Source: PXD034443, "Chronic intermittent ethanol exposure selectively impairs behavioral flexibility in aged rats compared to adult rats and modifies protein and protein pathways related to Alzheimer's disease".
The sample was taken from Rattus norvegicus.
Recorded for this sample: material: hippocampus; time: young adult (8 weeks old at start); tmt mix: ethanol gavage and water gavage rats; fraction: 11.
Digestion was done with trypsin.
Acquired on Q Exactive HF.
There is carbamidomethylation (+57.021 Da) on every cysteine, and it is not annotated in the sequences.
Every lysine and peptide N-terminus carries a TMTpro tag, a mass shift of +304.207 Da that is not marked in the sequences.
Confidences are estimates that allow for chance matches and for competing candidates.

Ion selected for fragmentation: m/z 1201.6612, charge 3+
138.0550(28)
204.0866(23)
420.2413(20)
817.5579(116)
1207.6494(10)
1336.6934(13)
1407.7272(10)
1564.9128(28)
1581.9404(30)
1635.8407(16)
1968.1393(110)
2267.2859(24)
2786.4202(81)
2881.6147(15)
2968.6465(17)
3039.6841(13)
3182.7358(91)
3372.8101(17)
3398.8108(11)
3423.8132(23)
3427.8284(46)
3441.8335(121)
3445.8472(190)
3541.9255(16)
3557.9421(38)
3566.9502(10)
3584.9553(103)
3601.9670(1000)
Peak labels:
ion	m/z
b_1	420.24
y_4	817.56
b_10	1207.65
b_11	1336.69
b_12	1407.73
y_11-17	1564.91
y_11	1581.94
b_14	1635.84
y_14	1968.14
y_17	2267.29
b_24	2786.42
y_23	2881.61
y_24	2968.65
y_25	3039.68
Top candidate: DGSASGTTLLEALDCILPPTRPTDKPLR
Confidence: 0.90
Modifications: only the fixed ones | Error: -0.5 ppm | Share of listed intensity explained: 23% | Bond coverage: 10 of 27 | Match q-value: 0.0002 | Measured neutral mass: 3601.962 Da | Order not fixed by the main ion series: G2-S3, G6-L10, L13-D14, C15-L17, P18-D24, K25-R28